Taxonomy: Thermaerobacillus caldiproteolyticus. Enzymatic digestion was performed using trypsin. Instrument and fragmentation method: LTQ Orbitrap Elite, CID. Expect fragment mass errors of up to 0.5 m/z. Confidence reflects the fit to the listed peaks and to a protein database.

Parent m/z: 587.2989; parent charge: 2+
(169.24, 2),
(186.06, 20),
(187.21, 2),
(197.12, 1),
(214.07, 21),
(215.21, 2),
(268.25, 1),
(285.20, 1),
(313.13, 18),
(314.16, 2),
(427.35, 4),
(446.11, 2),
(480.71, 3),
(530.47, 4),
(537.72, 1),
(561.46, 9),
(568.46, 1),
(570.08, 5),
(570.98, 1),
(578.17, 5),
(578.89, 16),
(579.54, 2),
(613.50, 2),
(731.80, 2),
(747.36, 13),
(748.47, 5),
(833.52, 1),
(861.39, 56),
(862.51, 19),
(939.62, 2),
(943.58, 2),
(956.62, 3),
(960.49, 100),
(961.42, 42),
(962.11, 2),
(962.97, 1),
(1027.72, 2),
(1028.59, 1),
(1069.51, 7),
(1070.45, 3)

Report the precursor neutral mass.
The m/z less the proton mass (1.00728), all multiplied by 2, is 1172.583 Da.

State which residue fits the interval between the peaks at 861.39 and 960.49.
It works out to 99.10, which fits valine (V) (residue mass 99.07).

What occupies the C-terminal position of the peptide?
That is lysine (K).

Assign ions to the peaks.
446.11 is y4; 561.46 is y5; 747.36 is y6; 861.39 is y7; 960.49 is y8; 480.71 is y8++; 530.47 is y9++; 214.07 is b2; 313.13 is b3; 427.35 is b4; 956.62 is b8; 186.06 is a2; 578.17 is p-H2O++; 748.47 is y6 isotope; 862.51 is y7 isotope; 961.42 is y8 isotope

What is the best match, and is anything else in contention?
NVVNWDEVAK (0.99)

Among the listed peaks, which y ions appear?
y4, y5, y6, y7, y8 and y9.

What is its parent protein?
Superoxide dismutase (HNR31_000242, A0A7W0BXE2), residues 187 to 196.